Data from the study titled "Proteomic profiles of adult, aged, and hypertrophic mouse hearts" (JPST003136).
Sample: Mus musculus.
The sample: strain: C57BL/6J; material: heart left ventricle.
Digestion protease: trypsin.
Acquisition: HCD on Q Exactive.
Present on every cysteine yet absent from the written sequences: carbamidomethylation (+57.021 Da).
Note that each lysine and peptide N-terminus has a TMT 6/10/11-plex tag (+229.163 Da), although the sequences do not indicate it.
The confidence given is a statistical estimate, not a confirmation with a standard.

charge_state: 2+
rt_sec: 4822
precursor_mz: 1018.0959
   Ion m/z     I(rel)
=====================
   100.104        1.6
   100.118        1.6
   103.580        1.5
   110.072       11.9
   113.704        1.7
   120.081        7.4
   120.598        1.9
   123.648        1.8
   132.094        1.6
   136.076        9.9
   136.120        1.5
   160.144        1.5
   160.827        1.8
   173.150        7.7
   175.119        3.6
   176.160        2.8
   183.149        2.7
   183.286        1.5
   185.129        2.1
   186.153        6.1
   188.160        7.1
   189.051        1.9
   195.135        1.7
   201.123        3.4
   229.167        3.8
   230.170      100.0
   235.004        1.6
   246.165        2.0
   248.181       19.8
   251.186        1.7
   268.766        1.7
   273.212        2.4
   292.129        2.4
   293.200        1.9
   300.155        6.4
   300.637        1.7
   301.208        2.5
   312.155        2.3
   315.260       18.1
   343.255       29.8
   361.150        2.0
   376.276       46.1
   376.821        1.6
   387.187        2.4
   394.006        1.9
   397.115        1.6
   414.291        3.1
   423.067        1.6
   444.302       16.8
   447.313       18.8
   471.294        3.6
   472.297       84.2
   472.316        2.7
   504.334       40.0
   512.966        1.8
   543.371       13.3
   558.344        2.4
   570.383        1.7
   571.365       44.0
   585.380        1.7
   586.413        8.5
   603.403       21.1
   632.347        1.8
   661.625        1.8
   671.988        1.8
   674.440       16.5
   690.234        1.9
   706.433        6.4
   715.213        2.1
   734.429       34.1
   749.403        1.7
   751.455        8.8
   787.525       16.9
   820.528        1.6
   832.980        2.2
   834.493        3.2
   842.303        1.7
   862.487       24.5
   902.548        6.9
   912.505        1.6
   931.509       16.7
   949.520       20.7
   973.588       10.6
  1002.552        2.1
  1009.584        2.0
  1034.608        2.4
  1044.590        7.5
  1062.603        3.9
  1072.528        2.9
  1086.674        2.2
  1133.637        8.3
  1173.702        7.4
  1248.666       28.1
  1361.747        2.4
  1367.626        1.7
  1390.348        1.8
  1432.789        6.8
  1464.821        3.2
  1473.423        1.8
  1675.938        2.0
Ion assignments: y1 (376.28), y2 (447.31), y3 (504.33), y4 (603.40), y5 (674.44), y6 (787.53), y7 (902.55), y8 (973.59), y9 (1086.67), y10 (1173.70), y12 (1464.82), b1 (343.26), b2 (472.30), b3 (571.37), b4 (734.43), b5 (862.49), b6 (949.52), b7 (1062.60), b8 (1133.64), b9 (1248.67), b10 (1361.75), b11 (1432.79), b6-18 (931.51), b7-18 (1044.59), a1 (315.26), a2 (444.30), a3 (543.37), a4 (706.43), a5 (834.49), a7 (1034.61), prec-17^2 (1009.58), internal IA (185.13), internal SI (201.12), internal YQ (292.13), internal IAD (300.16), internal SIAD (387.19), imm. Y (136.08), tag ion (230.17)
Candidate sequences: {"LEVYQSIADLAVGAK": "99%"}
Calculated monoisotopic mass: 2034.1767 Da
Intensity explained: 79%
Bonds covered: 14 of 14
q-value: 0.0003
Taxon: Mus musculus